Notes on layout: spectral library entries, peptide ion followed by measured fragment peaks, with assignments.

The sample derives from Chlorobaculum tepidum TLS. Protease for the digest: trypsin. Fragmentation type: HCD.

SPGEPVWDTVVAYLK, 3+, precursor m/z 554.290
183.533[105],
185.092[155] = b2,
187.086[117],
197.128[289],
201.086[120],
215.140[125],
249.159[132],
260.197[150] = y2,
271.072[180],
272.171[489],
273.533[115],
279.192[140],
284.124[281] = int PGE,
285.086[153],
334.176[231] = int VAY,
344.715[199],
350.178[157],
367.986[109],
368.124[141],
370.196[267],
371.156[404] = b4,
383.206[167] = int PVW,
423.259[298] = y3,
446.223[229],
458.236[606],
468.210[127] = b5,
475.763[190],
494.296[459] = y4,
498.235[270] = int PVWD,
549.265[163] = b6-H2O,
567.277[651] = b6,
593.366[999] = y5,
596.307[144],
619.336[292],
631.836[139],
640.997[112],
651.348[267],
668.353[221],
668.821[122],
692.434[407] = y6,
695.857[314],
780.910[433],
793.482[207] = y7,
795.636[148],
798.412[184],
868.386[151] = b8,
908.505[331] = y8,
1002.058[171],
1002.199[210],
1037.591[137],
1094.590[162] = y9,
1551.011[139],
1557.711[124],
1626.232[141]
Confidence: very strong, 99%

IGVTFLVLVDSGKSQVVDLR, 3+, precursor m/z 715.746
183.113[63] = int VT-H2O,
183.149[96],
185.165[208] = int LV-CO,
186.124[87] = int GK,
197.129[95],
199.180[59],
201.123[144] = int VT,
213.160[275] = int LV,
215.139[60],
221.128[119] = int TF-CO,
225.160[66],
227.103[75],
233.165[101] = int FL-CO,
240.134[95] = int GVT-H2O,
249.123[246] = int TF,
258.145[151] = int GVT,
261.159[220] = int FL,
270.180[84] = b3,
288.203[999] = y2,
328.186[64] = int LVD,
330.182[93],
353.218[106] = b4-H2O,
360.229[107] = int FLV,
362.207[268] = int TFL,
371.229[89] = b4,
387.204[76],
403.229[109] = y3,
405.212[68] = int GVTF,
455.213[59],
461.242[66],
461.276[122] = int VTFL,
473.277[64],
500.285[83] = b5-H2O,
514.306[61],
519.243[63],
544.805[108] = y10^2+,
569.255[58],
574.357[70],
602.320[183] = y11^2+,
617.366[58],
651.856[169] = y12^2+,
688.414[121],
708.396[302] = y13^2+,
757.931[246] = y14^2+,
801.410[64],
814.472[161] = y15^2+,
814.973[189] = y15^2+ isotope,
816.456[374] = y7,
888.004[160] = y16^2+,
921.475[85],
938.529[169] = y17^2+,
944.549[96] = y8,
1001.573[224] = y9,
1002.561[89],
1016.575[134] = y19^2+,
1088.608[344] = y10,
1104.643[78],
1128.583[64],
1185.614[61] = y11-H2O,
1203.632[653] = y11,
1227.659[86],
1302.702[458] = y12,
1415.784[471] = y13,
1514.848[149] = y14
Confidence: very strong, 99%

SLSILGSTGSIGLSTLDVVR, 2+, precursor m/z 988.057
194.938[102],
201.123[293] = b2,
203.860[99],
270.145[470] = b3-H2O,
288.155[150] = b3,
307.328[98],
367.161[109],
373.255[237] = y3,
383.230[294] = b4-H2O,
442.190[104],
480.527[110],
480.565[112],
485.157[101],
486.294[116],
536.711[115],
540.894[127],
789.448[147] = y7,
905.394[155],
959.551[549] = y9,
1072.631[167] = y10,
1159.676[137] = y11,
1216.686[405] = y12,
1317.738[287] = y13,
1386.760[165] = y14-H2O,
1404.769[303] = y14,
1443.784[175] = y15-H2O,
1461.787[999] = y15,
1574.879[318] = y16,
1723.786[126],
1745.012[151],
1924.337[127]
Confidence: very strong, 99%

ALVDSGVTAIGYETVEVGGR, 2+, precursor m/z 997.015
184.074[58],
185.128[190] = b2,
185.686[71],
197.057[56],
201.123[72] = int VT,
215.557[56],
223.143[68],
257.555[63],
270.265[70],
388.232[91] = y4,
399.226[107] = b4,
517.275[85] = y5,
525.270[77] = b6-H2O,
736.678[88],
761.260[72],
792.079[82],
828.309[80],
842.912[70],
846.435[106] = y8,
968.552[999],
978.538[276],
1009.493[129] = y9,
1066.514[995] = y10,
1179.598[423] = y11,
1180.618[106],
1250.637[348] = y12,
1351.682[643] = y13,
1507.779[211] = y15,
1594.807[122] = y16,
1709.828[141] = y17
Confidence: very strong, 99%